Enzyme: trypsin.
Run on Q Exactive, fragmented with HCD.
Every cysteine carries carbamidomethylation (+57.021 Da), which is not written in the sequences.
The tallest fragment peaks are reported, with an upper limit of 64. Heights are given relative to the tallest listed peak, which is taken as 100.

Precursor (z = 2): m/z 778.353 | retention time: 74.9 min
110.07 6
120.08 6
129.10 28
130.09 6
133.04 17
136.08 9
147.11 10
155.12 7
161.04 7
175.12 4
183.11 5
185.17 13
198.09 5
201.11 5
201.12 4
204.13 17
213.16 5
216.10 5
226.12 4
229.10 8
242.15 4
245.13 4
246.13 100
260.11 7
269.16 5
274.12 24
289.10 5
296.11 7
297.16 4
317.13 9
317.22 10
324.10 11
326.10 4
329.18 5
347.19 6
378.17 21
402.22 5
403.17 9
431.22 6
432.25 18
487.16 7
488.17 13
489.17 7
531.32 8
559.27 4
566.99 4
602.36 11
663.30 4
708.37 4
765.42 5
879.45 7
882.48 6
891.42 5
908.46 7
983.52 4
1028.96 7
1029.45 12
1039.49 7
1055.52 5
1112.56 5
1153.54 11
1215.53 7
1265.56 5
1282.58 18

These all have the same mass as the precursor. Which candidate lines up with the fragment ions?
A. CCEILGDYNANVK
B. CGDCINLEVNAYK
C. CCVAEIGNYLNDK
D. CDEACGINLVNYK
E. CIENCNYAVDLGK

E

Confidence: high
Identified fragments: 129.10 is y1-H2O; 130.09 is y1-NH3; 133.04 is a1; 136.08 is imm(Y); 147.11 is y1; 204.13 is y2; 246.13 is a2; 274.12 is b2; 317.22 is y3; 403.17 is b3; 432.25 is y4; 531.32 is y5; 602.36 is y6; 765.42 is y7; 879.45 is y8; 1039.49 is y9; 1153.54 is y10; 1265.56 is y11-NH3; 1282.58 is y11